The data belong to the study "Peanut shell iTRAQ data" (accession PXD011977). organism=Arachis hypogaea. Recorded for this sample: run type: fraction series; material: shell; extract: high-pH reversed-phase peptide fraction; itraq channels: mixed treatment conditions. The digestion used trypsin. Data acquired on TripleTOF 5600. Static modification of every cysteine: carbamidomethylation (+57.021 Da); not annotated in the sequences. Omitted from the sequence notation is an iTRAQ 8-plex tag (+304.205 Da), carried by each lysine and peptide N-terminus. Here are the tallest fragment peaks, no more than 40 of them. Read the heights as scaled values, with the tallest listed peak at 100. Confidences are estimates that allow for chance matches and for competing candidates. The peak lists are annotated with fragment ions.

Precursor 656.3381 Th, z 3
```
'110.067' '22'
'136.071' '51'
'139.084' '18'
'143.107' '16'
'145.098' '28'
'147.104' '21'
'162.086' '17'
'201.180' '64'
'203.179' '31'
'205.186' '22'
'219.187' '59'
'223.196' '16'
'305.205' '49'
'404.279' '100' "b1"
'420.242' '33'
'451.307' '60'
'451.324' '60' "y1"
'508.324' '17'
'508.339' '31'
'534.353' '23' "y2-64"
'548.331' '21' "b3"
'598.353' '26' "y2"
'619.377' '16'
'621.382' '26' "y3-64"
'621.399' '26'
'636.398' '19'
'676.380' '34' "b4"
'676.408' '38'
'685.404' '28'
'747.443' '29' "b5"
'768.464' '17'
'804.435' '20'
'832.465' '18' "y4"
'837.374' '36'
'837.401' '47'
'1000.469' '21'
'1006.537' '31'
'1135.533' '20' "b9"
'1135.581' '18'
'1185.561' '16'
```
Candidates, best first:
1. VSGQAGSDEFSM(ox)K, 99%
Chemical formula: C69[13C]14H135N21[15N]2O29S | Mass error: -0.1 ppm | Bonds covered: 7 of 12 | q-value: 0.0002